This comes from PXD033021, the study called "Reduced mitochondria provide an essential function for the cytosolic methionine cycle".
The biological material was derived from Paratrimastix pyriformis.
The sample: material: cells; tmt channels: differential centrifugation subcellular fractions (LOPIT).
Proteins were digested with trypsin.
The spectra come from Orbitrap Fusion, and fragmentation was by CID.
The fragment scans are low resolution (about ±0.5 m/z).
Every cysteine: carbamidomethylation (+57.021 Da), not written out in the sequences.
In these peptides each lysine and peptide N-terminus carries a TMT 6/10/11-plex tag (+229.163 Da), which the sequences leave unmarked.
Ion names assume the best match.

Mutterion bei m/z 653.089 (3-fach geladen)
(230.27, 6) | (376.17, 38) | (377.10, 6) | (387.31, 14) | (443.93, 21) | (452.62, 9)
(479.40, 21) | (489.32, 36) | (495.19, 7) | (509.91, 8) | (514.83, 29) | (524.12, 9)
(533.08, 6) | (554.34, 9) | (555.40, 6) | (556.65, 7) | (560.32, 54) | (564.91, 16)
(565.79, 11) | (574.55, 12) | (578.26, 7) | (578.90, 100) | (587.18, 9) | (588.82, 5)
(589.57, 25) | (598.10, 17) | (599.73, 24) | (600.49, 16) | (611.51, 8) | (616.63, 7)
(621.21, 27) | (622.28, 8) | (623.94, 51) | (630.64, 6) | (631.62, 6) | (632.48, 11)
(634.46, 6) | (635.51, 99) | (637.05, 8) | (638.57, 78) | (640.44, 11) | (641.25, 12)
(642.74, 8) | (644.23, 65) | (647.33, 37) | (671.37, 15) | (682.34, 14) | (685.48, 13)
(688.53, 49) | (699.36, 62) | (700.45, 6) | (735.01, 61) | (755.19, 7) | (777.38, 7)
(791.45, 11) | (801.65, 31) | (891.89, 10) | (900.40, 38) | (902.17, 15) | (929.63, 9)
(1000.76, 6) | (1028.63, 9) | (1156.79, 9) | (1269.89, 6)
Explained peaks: y1 (376.17), y1 13C (377.10), b2 2+ (387.31), b3 2+ (443.93), b4 2+ (479.40), y2 (489.32), b5 2+ (514.83), y3 (560.32), b6 2+ (578.90), b1 (587.18), b7 2+ (635.51), prec-H2O 3+ (647.33), y4-NH3 (671.37), y4 (688.53), b8 2+ (699.36), b9 2+ (735.01), b10 2+ (791.45), y5 (801.65), y6 (929.63), y7 (1000.76), b5 (1028.63), b6 (1156.79), b7 (1269.89)
Leading candidate: KWLAAQLQALK
Confidence: 0.99
Lower-ranked matches: n/a
Modifications: only the fixed ones
Elemental formula: C84[13C]12H160N19[15N]3O20
Calculated mass: 1956.2493 Da
Matched intensity: 54%
Protein: Uncharacterized protein (PAPYR_10869, A0ABQ8U4Z2)
Protein's organism: Paratrimastix pyriformis
Residues whose order the peaks leave open: none